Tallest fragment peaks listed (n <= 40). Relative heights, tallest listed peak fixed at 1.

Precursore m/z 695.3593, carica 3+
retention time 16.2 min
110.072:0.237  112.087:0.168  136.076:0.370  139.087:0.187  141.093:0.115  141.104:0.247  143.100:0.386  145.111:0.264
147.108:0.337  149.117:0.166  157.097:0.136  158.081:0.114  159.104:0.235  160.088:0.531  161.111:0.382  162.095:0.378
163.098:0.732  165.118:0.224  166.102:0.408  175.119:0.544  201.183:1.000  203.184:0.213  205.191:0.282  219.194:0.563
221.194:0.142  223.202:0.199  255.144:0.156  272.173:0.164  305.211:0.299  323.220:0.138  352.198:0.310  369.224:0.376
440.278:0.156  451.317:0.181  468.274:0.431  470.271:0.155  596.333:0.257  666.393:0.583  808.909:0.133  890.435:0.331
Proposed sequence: [iTRAQ8plex]-YQYGGMNSGRPVTPPR (prob. 0.90)
Mods: an iTRAQ 8-plex tag on the N-terminus
Chemical formula: C84[13C]7H142N27[15N]O26S
Monoisotopic mass: 2083.0576 Da
Precursor error: -0.7 ppm
Explained intensity: 34%
Cleavages seen: 7 of 15
Source protein: Serine/threonine-protein phosphatase (A0A3Q1F9P8)
Position in protein: 304-319
Measured neutral mass: 2083.056 Da
Stretches of unproven order: Y3-R10, P11-V12
Interpreted peaks:
110.072:0.237(unassigned)  112.087:0.168(R-NH3 immonium)  136.076:0.370(Y immonium)  139.087:0.187(unassigned)  141.093:0.115(unassigned)  141.104:0.247(unassigned)  143.100:0.386(unassigned)  145.111:0.264(unassigned)
147.108:0.337(unassigned)  149.117:0.166(unassigned)  157.097:0.136(unassigned)  158.081:0.114(unassigned)  159.104:0.235(unassigned)  160.088:0.531(unassigned)  161.111:0.382(unassigned)  162.095:0.378(unassigned)
163.098:0.732(unassigned)  165.118:0.224(unassigned)  166.102:0.408(unassigned)  175.119:0.544(y1)  201.183:1.000(unassigned)  203.184:0.213(unassigned)  205.191:0.282(unassigned)  219.194:0.563(unassigned)
221.194:0.142(unassigned)  223.202:0.199(unassigned)  255.144:0.156(y2-NH3)  272.173:0.164(y2)  305.211:0.299(cleaved tag)  323.220:0.138(unassigned)  352.198:0.310(y3-NH3)  369.224:0.376(y3)
440.278:0.156(a1)  451.317:0.181(unassigned)  468.274:0.431(b1)  470.271:0.155(y4)  596.333:0.257(b2)  666.393:0.583(y6)  808.909:0.133(y15++)  890.435:0.331(unassigned)

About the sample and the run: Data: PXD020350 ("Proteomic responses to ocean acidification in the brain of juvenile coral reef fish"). Derived from Acanthochromis polyacanthus. Recorded for this sample: material: whole brain; time: juvenile, 5 weeks old; extract: protein, tryptic peptides, SCX fractionated; mixed channels: control and elevated CO2 (short-term, long-term, inter-generational) for sensitive and tolerant parental phenotypes. The protease used was trypsin. Tandem mass spectra were obtained on Q Exactive HF.